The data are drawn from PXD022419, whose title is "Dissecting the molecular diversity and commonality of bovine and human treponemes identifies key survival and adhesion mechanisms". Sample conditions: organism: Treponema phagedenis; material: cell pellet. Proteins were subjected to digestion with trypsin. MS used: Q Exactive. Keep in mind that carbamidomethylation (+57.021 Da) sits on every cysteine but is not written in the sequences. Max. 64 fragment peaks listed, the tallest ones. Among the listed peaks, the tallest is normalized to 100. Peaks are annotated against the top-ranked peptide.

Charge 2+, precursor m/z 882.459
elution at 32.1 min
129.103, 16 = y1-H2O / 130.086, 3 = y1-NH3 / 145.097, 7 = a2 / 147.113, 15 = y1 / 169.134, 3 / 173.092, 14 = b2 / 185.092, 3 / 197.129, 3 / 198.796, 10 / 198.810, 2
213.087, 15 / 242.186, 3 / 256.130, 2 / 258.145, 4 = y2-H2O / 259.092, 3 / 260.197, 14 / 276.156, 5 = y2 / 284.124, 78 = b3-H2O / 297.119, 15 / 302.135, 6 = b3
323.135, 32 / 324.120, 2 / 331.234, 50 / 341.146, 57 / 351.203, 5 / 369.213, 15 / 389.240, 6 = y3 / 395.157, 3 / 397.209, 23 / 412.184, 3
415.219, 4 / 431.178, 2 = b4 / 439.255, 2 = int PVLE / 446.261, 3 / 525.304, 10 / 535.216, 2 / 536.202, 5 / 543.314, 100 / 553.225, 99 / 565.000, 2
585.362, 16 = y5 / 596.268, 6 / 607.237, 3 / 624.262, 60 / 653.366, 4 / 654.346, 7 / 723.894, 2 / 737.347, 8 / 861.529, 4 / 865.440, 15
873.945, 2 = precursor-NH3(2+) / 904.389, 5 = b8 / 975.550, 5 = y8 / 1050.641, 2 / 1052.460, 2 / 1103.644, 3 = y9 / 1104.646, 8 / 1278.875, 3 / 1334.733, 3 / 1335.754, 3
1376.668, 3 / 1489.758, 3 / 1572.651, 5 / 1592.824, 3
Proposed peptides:
1. TAEETEKDFKPVLEK | near certain
Modifications: none | Molecular formula: C78H126N18O28 | Theoretical neutral mass: 1762.8989 Da | Share of listed intensity explained: 23% | Bond coverage: 10 of 14 | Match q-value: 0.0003 | Measured neutral mass: 1762.903 Da | Stretches of unproven order: T1-A2, T5-E6, F9-K10, P11-V12